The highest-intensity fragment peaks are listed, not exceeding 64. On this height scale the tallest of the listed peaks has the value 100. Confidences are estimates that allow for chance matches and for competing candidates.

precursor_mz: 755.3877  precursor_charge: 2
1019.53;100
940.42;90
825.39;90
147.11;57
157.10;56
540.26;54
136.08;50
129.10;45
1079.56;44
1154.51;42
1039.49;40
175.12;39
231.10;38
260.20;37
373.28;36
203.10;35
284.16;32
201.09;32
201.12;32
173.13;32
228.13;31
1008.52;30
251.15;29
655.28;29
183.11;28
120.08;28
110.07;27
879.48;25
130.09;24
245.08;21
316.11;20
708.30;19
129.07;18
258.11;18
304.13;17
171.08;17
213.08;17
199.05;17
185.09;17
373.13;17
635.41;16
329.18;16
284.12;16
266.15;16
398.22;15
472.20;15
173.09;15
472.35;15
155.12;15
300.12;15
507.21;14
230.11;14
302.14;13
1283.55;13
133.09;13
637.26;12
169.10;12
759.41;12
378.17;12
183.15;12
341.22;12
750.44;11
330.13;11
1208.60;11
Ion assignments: 147.11 = y1+, 260.20 = y2+, 373.28 = y3+, 472.35 = y4+, 635.41 = y5+, 750.44 = y6+, 879.48 = y7+, 1008.52 = y8+, 1079.56 = y9+, 1208.60 = y10+, 201.12 = b2+, 129.10 = y1-H2O+, 130.09 = y1-NH3+, 183.11 = b2-H2O+, 284.16 = b3-H2O+, 173.13 = a2+, 284.12 = internal-TEA-H2O, 302.14 = internal-TEA, 330.13 = internal-EAE, 378.17 = internal-DYV, 507.21 = internal-EDYV, 136.08 = imm(Y)
Peptide call: LSTEAEEDYVIIK
ID confidence: 99%
Mass error: -0.1 ppm | Share of listed intensity explained: 34% | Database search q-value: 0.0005 | Protein's organism: Spodoptera frugiperda | Neutral mass: 1508.761 Da

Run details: The study covers Spodoptera frugiperda and Trichoplusia ni. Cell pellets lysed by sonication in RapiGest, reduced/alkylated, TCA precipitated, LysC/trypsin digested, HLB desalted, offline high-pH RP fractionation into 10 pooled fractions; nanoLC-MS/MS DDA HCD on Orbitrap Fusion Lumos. Protein digestion was performed with trypsin. The software merged each recognised isotope cluster into one peak at charge 1.